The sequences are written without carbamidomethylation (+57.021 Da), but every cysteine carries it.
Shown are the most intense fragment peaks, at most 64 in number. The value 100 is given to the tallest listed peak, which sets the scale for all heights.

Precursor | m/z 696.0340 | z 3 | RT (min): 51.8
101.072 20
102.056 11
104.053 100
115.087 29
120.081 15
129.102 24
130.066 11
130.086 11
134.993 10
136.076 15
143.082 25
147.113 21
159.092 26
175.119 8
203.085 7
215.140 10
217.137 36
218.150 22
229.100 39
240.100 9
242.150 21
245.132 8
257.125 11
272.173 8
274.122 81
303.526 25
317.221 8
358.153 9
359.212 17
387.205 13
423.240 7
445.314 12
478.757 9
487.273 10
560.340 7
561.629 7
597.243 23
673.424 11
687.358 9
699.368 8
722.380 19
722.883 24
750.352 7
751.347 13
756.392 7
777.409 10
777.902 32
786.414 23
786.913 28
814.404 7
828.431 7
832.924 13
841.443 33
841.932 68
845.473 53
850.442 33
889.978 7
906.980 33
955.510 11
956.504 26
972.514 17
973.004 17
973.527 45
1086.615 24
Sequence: AAMIQQGNWIQGDIDKVAK - 99%
Chemical formula: C91H148N26O28S
Precursor mass error: +6.0 ppm
Explained intensity: 77%
Bonds covered: 14 of 18
Protein: Extracellular solute-binding protein (KB449_26640, A0ABT6TP79)
Protein positions: 285-303
Order not fixed by the main ion series: G7-W9, G12-D13
Ions assigned: immonium Q = 101.072, immonium M = 104.053, a2 = 115.087, y1-18 = 129.102, y1-17 = 130.086, b2 = 143.082, y1 = 147.113, immonium W = 159.092, internal AM = 203.085, internal MI-28 = 217.137, y2 = 218.150, internal IQ = 242.150, internal MI = 245.132, internal QQ = 257.125, b3 = 274.122, y3 = 317.221, internal GNW = 358.153, a4 = 359.212, b4 = 387.205, y8^2 = 423.240, y4 = 445.314, y9-17^2 = 478.757, y9^2 = 487.273, y5 = 560.340, y6 = 673.424, y13^2 = 722.380, y13^2 iso1 = 722.883, y14-18^2 = 777.409, y14-17^2 = 777.902, y14^2 = 786.414, y14^2 iso1 = 786.913, y15-18^2 = 841.443, y15-17^2 = 841.932, y8 = 845.473, y15^2 = 850.442, y16^2 = 906.980, y9-17 = 956.504, y17^2 = 972.514, y9 = 973.527, y10 = 1086.615

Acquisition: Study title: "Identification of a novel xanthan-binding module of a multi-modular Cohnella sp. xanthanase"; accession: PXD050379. Organism(s): Cohnella sp. The sample: strain: 56 VKM B-36720; genome: JAZDQE000000000; material: culture supernatant (secretome); extract: in-gel tryptic digest. Proteolysis: trypsin. The instrument was Q Exactive HF, and the fragmentation method was HCD.